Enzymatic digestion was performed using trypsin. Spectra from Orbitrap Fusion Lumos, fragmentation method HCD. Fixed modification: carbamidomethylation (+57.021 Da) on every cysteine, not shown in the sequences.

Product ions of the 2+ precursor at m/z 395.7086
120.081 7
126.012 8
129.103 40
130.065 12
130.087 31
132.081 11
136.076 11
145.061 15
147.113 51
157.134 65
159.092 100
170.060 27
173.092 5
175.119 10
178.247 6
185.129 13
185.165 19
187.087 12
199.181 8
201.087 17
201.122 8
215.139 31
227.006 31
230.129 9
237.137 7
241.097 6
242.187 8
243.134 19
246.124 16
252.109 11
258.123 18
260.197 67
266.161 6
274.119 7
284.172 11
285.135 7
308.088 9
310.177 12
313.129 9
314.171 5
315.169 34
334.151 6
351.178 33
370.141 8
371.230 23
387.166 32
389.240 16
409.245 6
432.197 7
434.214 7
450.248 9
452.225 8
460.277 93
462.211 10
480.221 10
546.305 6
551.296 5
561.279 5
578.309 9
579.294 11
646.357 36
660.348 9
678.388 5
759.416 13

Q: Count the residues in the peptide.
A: It has 7 residues.

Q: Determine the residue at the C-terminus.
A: K = lysine.

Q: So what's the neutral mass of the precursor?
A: 789.403 Da, obtained as 2 × (m/z − 1.00728).

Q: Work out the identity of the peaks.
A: imm W (159.092) | y4 (460.277) | y2 (260.197) | y1 (147.113) | y1-18 (129.103) | y5 (646.357) | y5-17^2 (315.169) | internal WAE (387.166) | internal EL-28 (215.139) | y1-17 (130.087) | y3-18 (371.230) | internal EL (243.134) | internal WA (258.123) | internal AE (201.087) | y3 (389.240) | internal SW-28 (246.124) | b2 (145.061) | b3-18 (313.129) | internal WA-28 (230.129) | y2-18 (242.187) | internal SW (274.119) | internal AE-28 (173.092) | internal AEL (314.171)

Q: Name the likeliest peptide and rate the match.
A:
1) GSWAELK - 98%

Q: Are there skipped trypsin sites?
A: There are none.

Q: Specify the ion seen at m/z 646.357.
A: The peak at m/z 646.357 is assigned to y5, which represents the last 5 residues (WAELK), charge 1+.

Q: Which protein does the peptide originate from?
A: Protein translocase subunit SecE (secE, Q2RFN3), residues 28 to 34 (not unique: other genes encoding it, 1).